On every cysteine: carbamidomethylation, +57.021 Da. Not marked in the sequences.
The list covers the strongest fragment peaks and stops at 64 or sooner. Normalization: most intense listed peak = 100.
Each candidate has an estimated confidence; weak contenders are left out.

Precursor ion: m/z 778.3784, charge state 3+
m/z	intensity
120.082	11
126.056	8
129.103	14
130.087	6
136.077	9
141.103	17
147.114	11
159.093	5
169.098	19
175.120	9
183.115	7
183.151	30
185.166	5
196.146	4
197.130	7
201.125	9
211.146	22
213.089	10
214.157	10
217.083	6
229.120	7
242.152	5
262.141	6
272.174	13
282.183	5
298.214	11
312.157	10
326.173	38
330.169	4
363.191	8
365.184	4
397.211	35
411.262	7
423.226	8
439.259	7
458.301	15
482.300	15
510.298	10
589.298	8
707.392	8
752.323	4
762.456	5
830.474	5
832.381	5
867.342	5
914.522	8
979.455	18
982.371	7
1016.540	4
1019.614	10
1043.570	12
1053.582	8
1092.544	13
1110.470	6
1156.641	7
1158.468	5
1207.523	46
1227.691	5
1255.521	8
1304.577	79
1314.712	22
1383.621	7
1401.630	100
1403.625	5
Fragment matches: y1 +K (147.114), y2 +D (262.141), y3 +T (363.191), y6 +EME (752.323), y7 +D (867.342), y8 +D (982.371), y9 +K (1110.470), y10 +P (1207.523), y11 +P (1304.577), y12 +P (1401.630), b2 +AP (169.098), b3 +L (282.183), b4 +D (397.211), b5 +I (510.298), y1-18 (129.103), y1-17 (130.087), y12-18 (1383.621), a2 (141.103), a5 (482.300), PL-28 internal (183.151), LD-28 internal (201.125), PL internal (211.146), PD internal (213.089), TD internal (217.083), LD internal (229.120), PLD internal (326.173), PIPD internal (423.226), PLDI internal (439.259)
Likeliest peptide: APLDIPIPDPPPKDDEMETDK
Chance of being right: 0.99
Mods: none; Elemental formula: C102H161N23O37S; Error: -0.5 ppm; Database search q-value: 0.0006; Protein match: Proteasome activator complex subunit 2 (PSME2, Q9UL46); Neutral mass: 2332.113 Da

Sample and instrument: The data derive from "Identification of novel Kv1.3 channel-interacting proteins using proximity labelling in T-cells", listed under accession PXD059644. Sample source (organism): Homo sapiens. Proximity-labelling proteomics to find proteins interacting with the Kv1.3 potassium channel in Jurkat T cells. TurboID was fused to the N or C terminus of Kv1.3, or to a C-terminal fusion lacking the PDZ-binding motif, and stably expressed. Biotinylated proteins (streptavidin pull-down) and whole-cell proteomes were compared with untransduced control cells (n=3 per group). Experimental condition: strain: Jurkat clone E6-1; material: cells; medium: RPMI-1640 with 10% FBS. Protease used: trypsin. Spectra were acquired on Q Exactive. Fragment peaks have been charge-reduced to 1+ wherever their charge could be determined.